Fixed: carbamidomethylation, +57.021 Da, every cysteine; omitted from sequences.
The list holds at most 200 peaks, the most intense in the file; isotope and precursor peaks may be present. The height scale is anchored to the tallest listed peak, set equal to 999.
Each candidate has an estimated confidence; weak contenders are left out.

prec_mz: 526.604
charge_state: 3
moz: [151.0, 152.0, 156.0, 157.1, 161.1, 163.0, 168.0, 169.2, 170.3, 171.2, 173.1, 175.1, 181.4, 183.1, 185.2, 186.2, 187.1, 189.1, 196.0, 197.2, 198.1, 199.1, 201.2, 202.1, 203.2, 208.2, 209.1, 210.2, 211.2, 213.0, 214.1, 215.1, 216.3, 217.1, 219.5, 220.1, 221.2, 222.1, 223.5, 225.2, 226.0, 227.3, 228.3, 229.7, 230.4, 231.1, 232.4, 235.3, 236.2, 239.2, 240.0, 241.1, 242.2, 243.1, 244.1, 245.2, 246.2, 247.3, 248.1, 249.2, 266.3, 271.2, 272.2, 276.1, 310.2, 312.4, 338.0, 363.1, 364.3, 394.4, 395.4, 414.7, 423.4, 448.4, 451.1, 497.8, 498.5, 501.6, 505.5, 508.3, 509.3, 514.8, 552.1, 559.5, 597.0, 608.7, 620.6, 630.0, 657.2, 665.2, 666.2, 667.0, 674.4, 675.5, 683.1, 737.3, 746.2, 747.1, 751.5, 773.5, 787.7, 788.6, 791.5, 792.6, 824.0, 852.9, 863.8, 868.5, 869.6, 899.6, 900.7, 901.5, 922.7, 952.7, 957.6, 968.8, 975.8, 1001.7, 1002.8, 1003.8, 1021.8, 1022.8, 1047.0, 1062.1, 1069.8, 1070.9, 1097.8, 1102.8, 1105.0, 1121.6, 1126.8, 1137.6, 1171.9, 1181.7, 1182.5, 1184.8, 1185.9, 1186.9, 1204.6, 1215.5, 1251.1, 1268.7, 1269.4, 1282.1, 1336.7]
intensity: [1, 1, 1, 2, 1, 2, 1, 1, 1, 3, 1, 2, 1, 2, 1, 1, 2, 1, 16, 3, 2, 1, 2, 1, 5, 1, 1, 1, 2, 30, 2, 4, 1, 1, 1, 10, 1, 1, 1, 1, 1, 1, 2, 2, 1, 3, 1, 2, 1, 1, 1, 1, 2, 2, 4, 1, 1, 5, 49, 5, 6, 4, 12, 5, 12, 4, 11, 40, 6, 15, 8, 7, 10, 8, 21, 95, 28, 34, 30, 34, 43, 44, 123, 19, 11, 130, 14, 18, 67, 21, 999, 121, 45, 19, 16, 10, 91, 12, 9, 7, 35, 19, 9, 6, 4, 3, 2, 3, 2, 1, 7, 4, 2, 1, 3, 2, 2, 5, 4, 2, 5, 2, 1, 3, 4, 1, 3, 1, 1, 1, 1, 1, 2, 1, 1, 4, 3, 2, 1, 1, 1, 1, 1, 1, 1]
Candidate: SCDLTTILHNLYK (0.99)
Mods: only the fixed ones | Molecular formula: C69H112N18O22S | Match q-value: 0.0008 | Protein match: Riboflavin biosynthesis protein RibD (ribD, A0A0H3K8V2) | Protein's organism: Staphylococcus aureus | Precursor neutral mass: 1576.790 Da | Order taken from the database: H9-K13
Marked peaks: 248.1: b2; 363.1: b3; 364.3: b3 iso1; 451.1: y7(2+); 497.8: y12(3+); 501.6: y8(2+); 552.1: y9(2+); 608.7: y10(2+); 666.2: y11(2+); 674.4: y5; 675.5: y5 iso1; 746.2: y12(2+); 787.7: y6; 788.6: y6 iso1

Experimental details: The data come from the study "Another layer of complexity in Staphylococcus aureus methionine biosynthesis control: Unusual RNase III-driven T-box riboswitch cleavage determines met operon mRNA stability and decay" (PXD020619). Origin (species): Staphylococcus aureus subsp. aureus str. Newman. Sample details: strain: Newman; material: cells; medium: chemically defined medium without methionine; treatment: methionine addition after methionine deprivation; dose: 10 mM methionine. Protease used: trypsin. Fragments were measured at unit resolution, so match them within 0.5 m/z.